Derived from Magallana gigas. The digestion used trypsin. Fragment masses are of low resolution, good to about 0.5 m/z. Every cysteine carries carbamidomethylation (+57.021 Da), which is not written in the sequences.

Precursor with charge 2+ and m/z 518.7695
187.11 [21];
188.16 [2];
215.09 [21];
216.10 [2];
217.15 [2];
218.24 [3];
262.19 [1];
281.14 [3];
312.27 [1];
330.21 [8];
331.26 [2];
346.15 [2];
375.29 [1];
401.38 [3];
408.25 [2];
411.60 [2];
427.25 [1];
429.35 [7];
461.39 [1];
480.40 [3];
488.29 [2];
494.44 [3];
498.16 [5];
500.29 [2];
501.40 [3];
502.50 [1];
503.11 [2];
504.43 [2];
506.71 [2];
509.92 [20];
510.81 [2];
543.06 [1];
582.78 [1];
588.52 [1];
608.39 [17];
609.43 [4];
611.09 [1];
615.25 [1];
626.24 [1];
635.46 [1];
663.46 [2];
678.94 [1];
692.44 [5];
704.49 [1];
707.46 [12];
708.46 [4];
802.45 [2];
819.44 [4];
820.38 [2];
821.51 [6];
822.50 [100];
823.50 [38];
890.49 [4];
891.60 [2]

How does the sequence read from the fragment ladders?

The 2+ precursor at m/z 518.7695 corresponds to a neutral mass of 1035.524 Da.

y ladder from the C-terminus, baseline water + proton = 19.018:
y2 218.24: +199.22 = a gap consistent with A + K/Q
y3 331.26: +113.02 = L/I
y4 494.44: +163.18 = Y
y5 608.39: +113.95 = N
y6 707.46: +99.07 = V
y7 822.50: +115.04 = D
Subtracting the last y ion from MH+: 214.03 = a gap consistent with D + V, or L/I + T

b series, read from the N-terminus, beginning at a proton (1.007):
b2 215.09: +214.08 = a gap consistent with D + V, or L/I + T
b3 330.21: +115.12 = D
b4 429.35: +99.14 = V
b(n) 819.44: +390.09 = an unresolved gap
b(n) 890.49: +71.05 = A
MH+ minus water minus the last b ion: 128.03 = K/Q

From these steps alone: [214.08]DVNYLA(K/Q). I and L are not distinguished.

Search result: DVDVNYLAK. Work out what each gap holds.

Gap 214.08 -> DV (214.095)
The whole peptide comes to 1035.524 Da, against 1035.524 measured.

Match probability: 0.99
Peak annotations:
y2 +AK	218.24
y3 +L	331.26
y4 +Y	494.44
y5 +N	608.39
y6 +V	707.46
y7 +D	822.50
b2 +DV	215.09
b3 +D	330.21
b4 +V	429.35
b7 +NYL	819.44
b8 +A	890.49
a2	187.11
parent-H2O++	509.92
y5 M+1	609.43
y6 M+1	708.46
b7 M+1	820.38
y7 M+1	823.50
b8 M+1	891.60